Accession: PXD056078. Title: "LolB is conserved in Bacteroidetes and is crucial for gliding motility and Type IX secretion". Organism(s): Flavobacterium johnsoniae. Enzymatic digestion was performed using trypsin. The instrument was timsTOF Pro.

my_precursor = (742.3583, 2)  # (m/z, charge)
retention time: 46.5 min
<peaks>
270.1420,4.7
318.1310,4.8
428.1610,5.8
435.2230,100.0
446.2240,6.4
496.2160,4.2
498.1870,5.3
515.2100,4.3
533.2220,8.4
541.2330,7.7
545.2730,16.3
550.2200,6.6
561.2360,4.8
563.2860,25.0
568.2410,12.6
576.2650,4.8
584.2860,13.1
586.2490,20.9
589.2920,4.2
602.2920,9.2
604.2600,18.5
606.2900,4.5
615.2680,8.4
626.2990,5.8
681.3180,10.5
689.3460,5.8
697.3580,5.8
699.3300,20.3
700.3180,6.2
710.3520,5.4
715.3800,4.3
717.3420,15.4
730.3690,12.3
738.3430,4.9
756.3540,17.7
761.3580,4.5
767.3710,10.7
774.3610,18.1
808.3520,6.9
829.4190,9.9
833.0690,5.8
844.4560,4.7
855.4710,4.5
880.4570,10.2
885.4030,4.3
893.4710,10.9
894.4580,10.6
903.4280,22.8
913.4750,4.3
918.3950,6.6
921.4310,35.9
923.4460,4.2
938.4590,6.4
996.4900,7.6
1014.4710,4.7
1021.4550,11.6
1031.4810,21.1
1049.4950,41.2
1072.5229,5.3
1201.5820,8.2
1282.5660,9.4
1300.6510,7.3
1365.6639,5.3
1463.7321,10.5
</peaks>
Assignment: QSTESALGFQPTAF (90%)
Mass error: +2.0 ppm
Bond coverage: 6 of 13
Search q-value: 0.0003
From protein: SusC-like TonB-dependent receptor (Fjoh_1405, A5FK31)
Measured neutral mass: 1482.702 Da
Order not fixed by the main ion series: Q1-S5, P11-F14
Peak labels: 318.1310 = internal-STE, 435.2230 = y4, 515.2100 = b5-H2O, 533.2220 = b5, 545.2730 = y5-H2O, 563.2860 = y5, 576.2650 = a6, 586.2490 = b6-H2O, 604.2600 = b6, 689.3460 = a7, 699.3300 = b7-H2O, 700.3180 = b7-NH3, 710.3520 = y6, 717.3420 = b7, 756.3540 = b8-H2O, 767.3710 = y7, 774.3610 = b8, 880.4570 = y8, 903.4280 = b9-H2O, 921.4310 = b9, 1031.4810 = b10-H2O, 1049.4950 = b10